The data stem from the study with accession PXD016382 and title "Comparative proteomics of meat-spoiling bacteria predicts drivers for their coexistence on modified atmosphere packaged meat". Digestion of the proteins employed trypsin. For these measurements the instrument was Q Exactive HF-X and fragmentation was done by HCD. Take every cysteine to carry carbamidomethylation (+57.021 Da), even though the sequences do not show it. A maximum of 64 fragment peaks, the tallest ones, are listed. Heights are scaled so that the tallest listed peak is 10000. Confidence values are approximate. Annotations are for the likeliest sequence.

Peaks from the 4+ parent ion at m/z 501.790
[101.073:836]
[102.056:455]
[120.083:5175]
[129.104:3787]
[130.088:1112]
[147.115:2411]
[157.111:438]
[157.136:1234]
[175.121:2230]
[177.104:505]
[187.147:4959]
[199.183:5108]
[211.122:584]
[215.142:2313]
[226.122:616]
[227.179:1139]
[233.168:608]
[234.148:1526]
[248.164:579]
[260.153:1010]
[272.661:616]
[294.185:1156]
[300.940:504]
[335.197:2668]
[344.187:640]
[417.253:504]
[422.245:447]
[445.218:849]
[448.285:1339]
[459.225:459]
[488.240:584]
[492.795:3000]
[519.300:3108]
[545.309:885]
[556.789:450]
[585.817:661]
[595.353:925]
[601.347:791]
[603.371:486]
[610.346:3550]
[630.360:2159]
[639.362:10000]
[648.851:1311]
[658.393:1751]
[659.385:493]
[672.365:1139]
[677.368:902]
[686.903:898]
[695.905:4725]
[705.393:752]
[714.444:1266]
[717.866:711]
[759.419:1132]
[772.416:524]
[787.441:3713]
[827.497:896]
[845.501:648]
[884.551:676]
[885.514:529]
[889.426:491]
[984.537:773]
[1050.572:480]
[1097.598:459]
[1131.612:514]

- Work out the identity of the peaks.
  147.115 y1, 234.148 y2, 335.197 y3, 448.285 y4, 595.353 y5, 610.346 y10(2+), 672.365 b6, 648.851 b11(2+), 705.393 b12(2+), 129.104 y1-18, 130.088 y1-17, 157.136 a2, 344.187 internal-TEI, 488.240 internal-KETE, 102.056 Imm-E, 120.083 Imm-F

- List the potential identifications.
  AIKETEIPREELFITSK (prob. 99%)
Looks chimeric with: IIARPYLGTPGAFK (3+), giving 227.179 b2, 294.185 y2, 422.245 y4, 519.300 y5, 677.368 y7, 714.444 b6, 884.551 b8, 1050.572 y10